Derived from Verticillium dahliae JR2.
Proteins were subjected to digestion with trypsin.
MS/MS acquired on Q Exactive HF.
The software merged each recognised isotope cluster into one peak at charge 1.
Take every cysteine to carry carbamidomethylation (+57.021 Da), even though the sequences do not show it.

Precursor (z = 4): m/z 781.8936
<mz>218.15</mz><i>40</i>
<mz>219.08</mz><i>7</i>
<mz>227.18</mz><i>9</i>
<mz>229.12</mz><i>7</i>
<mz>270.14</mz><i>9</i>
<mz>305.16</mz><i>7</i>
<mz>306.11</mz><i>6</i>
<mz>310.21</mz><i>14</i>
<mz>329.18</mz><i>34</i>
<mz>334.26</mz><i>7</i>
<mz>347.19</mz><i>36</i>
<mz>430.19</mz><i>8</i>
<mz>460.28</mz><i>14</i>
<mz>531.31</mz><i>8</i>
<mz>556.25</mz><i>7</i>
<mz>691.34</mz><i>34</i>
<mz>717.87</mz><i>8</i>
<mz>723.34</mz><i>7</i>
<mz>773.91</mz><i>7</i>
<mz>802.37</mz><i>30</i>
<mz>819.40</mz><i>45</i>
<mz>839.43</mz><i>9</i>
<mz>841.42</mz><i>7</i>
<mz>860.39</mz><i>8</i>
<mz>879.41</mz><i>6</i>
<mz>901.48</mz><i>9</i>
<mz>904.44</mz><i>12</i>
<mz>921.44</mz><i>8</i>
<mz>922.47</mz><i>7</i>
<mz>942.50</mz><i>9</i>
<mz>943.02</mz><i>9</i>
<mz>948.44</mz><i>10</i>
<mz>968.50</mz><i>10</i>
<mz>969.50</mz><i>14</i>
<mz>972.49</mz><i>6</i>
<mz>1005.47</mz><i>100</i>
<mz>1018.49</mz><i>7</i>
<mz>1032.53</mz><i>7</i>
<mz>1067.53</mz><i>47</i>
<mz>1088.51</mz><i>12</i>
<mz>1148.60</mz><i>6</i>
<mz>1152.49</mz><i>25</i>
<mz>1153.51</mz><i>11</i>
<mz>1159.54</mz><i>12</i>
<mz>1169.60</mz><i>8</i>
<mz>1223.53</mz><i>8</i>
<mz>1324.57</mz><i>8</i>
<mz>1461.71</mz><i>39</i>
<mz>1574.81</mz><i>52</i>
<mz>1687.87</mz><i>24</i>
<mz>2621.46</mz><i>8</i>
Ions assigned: 218.15: y(2); 347.19: y(3); 460.28: y(4); 531.31: y(5); 691.34: y(6); 819.40: y(7); 948.44: y(8); 1005.47: y(9); 1152.49: y(10); 1223.53: y(11); 1324.57: y(12); 904.44: b(7); 1032.53: b(8); 1461.71: b(12); 1574.81: b(13); 1687.87: b(14); 329.18: y(3)-H2O; 802.37: y(7)-NH3; 1088.51: y(10)-CH4SO; 1159.54: y(11)-CH4SO; 942.50: b(16)-H2O^2; 943.02: b(16)-NH3^2; 219.08: int. AM(+15.99); 227.18: int. II; 430.19: int. DTNV
Proposed sequence: KLFQEEEKDTNVIILTAM(+15.99)GEQCAIEAK
ID confidence: 99%
Mods: oxidation on M18 | Elemental formula: C134H222N34O47S2 | Monoisotopic mass: 3123.5468 Da | Error: -0.5 ppm | Share of listed intensity explained: 71% | Protein: Eukaryotic translation initiation factor 5A (BJF96_g2494, A0A2J8CAU8) | Position in protein: 130-156 | Protein's organism: Verticillium dahliae | Observed mass: 3123.545 Da | Residues whose order the peaks leave open: K1-E7, D9-V12, A26-K27